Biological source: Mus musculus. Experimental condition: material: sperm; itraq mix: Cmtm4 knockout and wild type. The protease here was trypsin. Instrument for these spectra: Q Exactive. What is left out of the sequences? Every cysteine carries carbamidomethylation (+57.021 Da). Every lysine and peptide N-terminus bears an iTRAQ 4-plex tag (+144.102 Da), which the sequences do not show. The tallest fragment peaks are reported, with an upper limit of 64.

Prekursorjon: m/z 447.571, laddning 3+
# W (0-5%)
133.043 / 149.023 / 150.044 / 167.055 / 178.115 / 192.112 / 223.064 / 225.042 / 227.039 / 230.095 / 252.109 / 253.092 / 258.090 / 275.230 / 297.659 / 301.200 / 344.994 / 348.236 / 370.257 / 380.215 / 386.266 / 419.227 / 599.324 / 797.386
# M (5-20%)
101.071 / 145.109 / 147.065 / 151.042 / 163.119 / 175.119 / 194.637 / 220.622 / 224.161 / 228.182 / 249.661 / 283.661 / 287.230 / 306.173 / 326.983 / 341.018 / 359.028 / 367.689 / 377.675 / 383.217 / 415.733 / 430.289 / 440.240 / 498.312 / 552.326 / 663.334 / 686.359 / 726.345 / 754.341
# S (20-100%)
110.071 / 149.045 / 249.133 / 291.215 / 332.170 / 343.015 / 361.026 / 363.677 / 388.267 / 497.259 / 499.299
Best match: THGGPCAQPK
How sure: firm
PTMs: only the fixed ones
Elemental formula: C51[13C]6H93N17[15N]2O16S
Calculated monoisotopic mass: 1339.6910 Da
Explained intensity: 43%
Backbone bonds with an ion: 7 of 9
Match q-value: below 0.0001
Protein match: Luteinizing hormone beta (Lhb, A0A571BEL8)
Location: 81-90
Protein's organism: Mus musculus
Observed mass: 1339.691 Da
Peak identities: 101.071 immonium Q, 110.071 immonium H, 133.043 immonium C(cam), 145.109 whole tag, 192.112 b2++, 194.637 y2++, 220.622 b3++, 249.133 b4++, 252.109 internal HGG, 291.215 y1, 297.659 b5++, 370.257 y2-H2O, 377.675 b6++, 383.217 b2, 388.267 y2, 440.240 b3, 497.259 b4, 498.312 y3-H2O, 499.299 y3-NH3, 726.345 a6, 754.341 b6